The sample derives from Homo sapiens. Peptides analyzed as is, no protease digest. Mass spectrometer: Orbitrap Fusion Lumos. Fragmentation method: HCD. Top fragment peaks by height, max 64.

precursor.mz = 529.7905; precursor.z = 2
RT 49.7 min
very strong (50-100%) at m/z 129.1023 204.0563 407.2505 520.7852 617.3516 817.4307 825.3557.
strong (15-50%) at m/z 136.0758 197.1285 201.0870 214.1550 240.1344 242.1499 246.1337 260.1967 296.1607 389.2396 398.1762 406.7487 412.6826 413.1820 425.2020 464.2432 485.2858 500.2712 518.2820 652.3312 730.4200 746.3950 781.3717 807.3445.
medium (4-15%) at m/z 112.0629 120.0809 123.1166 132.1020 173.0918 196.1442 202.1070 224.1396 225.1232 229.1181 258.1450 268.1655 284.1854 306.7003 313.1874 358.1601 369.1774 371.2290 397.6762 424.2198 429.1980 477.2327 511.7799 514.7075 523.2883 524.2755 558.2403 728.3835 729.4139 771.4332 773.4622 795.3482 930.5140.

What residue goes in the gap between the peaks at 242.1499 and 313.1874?
Between the peaks lies a gap of 71.0375, matching alanine (A), for which the residue mass is 71.0371.

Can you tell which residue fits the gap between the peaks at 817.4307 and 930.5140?
A gap of 113.0833 fits leucine or isoleucine (L/I), residue mass 113.0841.

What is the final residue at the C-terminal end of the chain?
Leucine or isoleucine (L/I).

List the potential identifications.
QLAEVEEKI
Confidence: near certain, 99%

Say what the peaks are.
prec-H2O++ (520.7852) | y7+ (817.4307) | y5+ (617.3516) | a2+ (214.1550) | b7-H2O+ (781.3717) | y2+ (260.1967) | AE internal (201.0870) | y4+ (518.2820) | EK-H2O internal (240.1344) | b6-H2O+ (652.3312) | y6+ (746.3950) | b8++ (464.2432) | y3+ (389.2396) | b3-NH3+ (296.1607) | b2+ (242.1499) | b4-NH3+ (425.2020) | y4-H2O+ (500.2712) | b5-H2O+ (523.2883) | y8+ (930.5140) | y1+ (132.1020) | y6-H2O+ (728.3835) | b4-H2O+ (424.2198) | EK internal (258.1450) | y3-H2O+ (371.2290) | EVE internal (358.1601) | b2-H2O+ (224.1396) | b2-NH3+ (225.1232) | b3+ (313.1874) | AEVE internal (429.1980) | EV internal (229.1181) | AE-CO internal (173.0918) | b5-NH3+ (524.2755)

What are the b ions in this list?
b2, b3 and b8.

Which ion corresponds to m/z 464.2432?
The annotation at m/z 464.2432 is b8++, which stands for the first 8 residues (QLAEVEEK), charge 2+.

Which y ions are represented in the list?
y1, y2, y3, y4, y5, y6, y7 and y8.